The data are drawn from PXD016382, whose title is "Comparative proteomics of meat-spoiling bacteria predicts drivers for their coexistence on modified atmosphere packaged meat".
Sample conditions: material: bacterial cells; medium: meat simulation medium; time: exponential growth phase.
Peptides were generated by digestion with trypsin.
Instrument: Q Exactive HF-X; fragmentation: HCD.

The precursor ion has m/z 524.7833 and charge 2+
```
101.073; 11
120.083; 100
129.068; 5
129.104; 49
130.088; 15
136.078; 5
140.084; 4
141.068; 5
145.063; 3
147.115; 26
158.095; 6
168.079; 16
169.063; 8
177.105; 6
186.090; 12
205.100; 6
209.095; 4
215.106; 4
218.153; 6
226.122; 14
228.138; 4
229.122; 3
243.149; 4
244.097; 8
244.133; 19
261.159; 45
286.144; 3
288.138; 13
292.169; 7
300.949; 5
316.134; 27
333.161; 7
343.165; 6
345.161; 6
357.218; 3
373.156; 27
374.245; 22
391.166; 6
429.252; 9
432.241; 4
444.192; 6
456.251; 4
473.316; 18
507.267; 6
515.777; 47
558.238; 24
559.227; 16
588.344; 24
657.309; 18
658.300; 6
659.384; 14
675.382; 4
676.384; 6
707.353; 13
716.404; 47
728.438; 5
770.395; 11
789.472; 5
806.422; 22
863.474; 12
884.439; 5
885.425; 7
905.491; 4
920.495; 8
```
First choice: QGFGADVLNK (0.99)
PTMs: none | Chemical formula: C46H73N13O15 | Monoisotopic mass: 1047.5349 Da | Mass error: +16.3 ppm | Share of listed intensity explained: 82% | Bonds covered: 9 of 9 | Neutral mass: 1047.552 Da | Order taken from the database: none
What each peak is:
| m/z | ion |
|---|---|
| 101.07 | a1 |
| 120.08 | imm F |
| 129.07 | GA internal |
| 129.10 | y1-H2O |
| 130.09 | y1-NH3 |
| 147.12 | y1 |
| 158.10 | a2 |
| 168.08 | b2-H2O |
| 169.06 | b2-NH3 |
| 177.11 | GF-CO internal |
| 186.09 | b2 |
| 205.10 | GF internal |
| 215.11 | DV internal |
| 228.14 | LN internal |
| 243.15 | y2-H2O |
| 244.10 | GAD internal |
| 244.13 | y2-NH3 |
| 261.16 | y2 |
| 286.14 | ADV internal |
| 316.13 | b3-NH3 |
| 333.16 | b3 |
| 343.17 | GADV internal |
| 357.22 | y3-NH3 |
| 373.16 | b4-NH3 |
| 374.25 | y3 |
| 391.17 | FGAD internal |
| 432.24 | y8²⁺ |
| 444.19 | b5-NH3 |
| 473.32 | y4 |
| 515.78 | p-H2O²⁺ |
| 558.24 | b6-H2O |
| 559.23 | b6-NH3 |
| 588.34 | y5 |
| 657.31 | b7-H2O |
| 659.38 | y6 |
| 716.40 | y7 |
| 770.40 | b8-H2O |
| 863.47 | y8 |
| 884.44 | b9-H2O |
| 885.43 | b9-NH3 |
| 920.50 | y9 |